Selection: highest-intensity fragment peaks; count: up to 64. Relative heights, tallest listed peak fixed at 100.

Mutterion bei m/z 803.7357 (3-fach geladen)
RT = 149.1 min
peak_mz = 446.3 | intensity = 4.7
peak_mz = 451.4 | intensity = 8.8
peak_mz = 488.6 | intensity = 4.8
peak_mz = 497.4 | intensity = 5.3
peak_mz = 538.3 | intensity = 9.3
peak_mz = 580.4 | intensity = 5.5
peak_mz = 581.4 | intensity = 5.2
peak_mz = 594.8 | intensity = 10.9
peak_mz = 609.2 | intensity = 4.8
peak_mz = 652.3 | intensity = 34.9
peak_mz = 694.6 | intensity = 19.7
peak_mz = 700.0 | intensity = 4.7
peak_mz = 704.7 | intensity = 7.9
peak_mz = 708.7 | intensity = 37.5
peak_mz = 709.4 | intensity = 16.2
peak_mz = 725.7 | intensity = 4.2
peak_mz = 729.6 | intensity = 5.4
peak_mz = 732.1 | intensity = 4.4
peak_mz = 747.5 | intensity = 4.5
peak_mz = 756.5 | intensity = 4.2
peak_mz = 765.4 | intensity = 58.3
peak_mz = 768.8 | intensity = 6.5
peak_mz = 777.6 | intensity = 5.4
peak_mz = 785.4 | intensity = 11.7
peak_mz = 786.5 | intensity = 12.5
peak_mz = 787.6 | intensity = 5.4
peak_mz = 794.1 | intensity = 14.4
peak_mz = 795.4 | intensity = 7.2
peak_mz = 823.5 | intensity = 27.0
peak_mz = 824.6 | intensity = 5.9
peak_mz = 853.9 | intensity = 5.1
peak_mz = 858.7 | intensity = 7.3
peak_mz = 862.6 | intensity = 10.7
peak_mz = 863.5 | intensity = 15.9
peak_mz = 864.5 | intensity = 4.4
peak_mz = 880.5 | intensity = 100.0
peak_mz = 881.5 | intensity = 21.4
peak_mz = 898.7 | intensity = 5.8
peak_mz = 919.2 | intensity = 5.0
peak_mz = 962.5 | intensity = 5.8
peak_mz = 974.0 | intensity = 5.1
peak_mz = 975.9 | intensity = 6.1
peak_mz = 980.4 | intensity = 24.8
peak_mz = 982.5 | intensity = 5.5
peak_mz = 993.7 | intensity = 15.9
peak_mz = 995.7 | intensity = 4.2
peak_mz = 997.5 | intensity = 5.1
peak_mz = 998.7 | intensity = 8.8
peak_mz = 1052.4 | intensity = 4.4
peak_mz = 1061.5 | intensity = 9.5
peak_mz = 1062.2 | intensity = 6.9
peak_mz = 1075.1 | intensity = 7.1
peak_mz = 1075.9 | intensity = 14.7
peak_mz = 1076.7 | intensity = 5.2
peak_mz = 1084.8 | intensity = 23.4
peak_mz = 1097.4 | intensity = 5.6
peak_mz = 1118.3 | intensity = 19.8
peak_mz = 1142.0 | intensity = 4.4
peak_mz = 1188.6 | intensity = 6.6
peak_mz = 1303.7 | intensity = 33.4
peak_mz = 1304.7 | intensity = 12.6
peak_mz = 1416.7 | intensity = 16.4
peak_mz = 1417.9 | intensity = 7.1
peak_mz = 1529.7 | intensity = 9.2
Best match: ALGFGSDQE[Carbamidomethyl]ILDLIGENEYLR (confidence 30%); else [Carbamidomethyl]-ALGFGSDQEILDLIGENEYLR (confidence 15%)
Same sequence; the site is what is uncertain.
Neutral mass: 2408.185 Da
Fragment ions for the leading candidate:
446.3,b5
451.4,y3
497.4,y8(2+)
538.3,b10(2+)
580.4,y4
594.8,b11(2+)
652.3,b12(2+)
694.6,y5
700.0,b13-18(2+)
708.7,b13(2+)
756.5,b14-18(2+)
765.4,b14(2+)
794.1,b15(2+)
823.5,y6
824.6,y6+i
858.7,b16(2+)
862.6,y7-18
863.5,y7-17
864.5,y7-17+i
880.5,y7
962.5,b9
980.4,b18(2+)
982.5,y16(2+)
993.7,y8
1061.5,b19(2+)
1084.8,y18(2+)
1118.3,b20(2+)
1188.6,b11
1303.7,b12
1304.7,b12+i
1416.7,b13
1417.9,b13+i
1529.7,b14

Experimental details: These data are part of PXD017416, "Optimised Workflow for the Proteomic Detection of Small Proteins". The sample comes from Bacillus subtilis subsp. subtilis str. 168. Experimental condition: strain: 168 trp+; material: cells; extract: trypsin digest; method: LTQ Orbitrap Elite, CID. Digestion: trypsin. MS2 fragmentation method: CID. The fragment scans are low resolution (about ±0.5 m/z).